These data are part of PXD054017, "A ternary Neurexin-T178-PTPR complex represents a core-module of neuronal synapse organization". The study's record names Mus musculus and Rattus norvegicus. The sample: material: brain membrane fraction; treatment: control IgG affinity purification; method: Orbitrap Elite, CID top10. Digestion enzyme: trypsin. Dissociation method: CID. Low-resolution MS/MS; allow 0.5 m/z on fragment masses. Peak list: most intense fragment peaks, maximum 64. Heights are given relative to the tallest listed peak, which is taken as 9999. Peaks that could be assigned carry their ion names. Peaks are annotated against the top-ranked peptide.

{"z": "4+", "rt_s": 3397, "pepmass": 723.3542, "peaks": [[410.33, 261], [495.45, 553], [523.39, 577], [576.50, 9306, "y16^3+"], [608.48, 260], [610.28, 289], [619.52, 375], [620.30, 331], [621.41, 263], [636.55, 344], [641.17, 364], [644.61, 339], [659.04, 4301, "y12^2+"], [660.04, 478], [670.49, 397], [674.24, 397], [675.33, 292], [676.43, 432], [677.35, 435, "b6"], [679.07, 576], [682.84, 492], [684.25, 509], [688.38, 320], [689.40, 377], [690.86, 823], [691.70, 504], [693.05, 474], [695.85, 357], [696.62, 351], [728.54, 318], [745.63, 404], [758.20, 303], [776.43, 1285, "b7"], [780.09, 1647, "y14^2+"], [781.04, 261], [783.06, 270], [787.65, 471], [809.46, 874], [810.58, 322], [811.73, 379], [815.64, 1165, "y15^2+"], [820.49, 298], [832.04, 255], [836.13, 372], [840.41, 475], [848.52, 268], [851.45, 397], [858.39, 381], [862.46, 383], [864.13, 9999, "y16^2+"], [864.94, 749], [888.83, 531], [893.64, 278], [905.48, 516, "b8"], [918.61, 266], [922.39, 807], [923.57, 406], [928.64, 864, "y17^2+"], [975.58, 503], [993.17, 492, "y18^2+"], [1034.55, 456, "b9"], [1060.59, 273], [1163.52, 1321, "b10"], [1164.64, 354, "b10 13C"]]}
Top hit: LIDDYGVEEEPAELPEGTSLTVDNKR isolated at M+1 (confidence 65%) or LIDDYGVEEEPAELPEGTSLTVDN(+0.98)KR (confidence 5%) or anything else (confidence 30%)
Either deamidation, or the instrument picked a heavier isotope.
Neutral mass: 2889.388 Da (M+1 peak)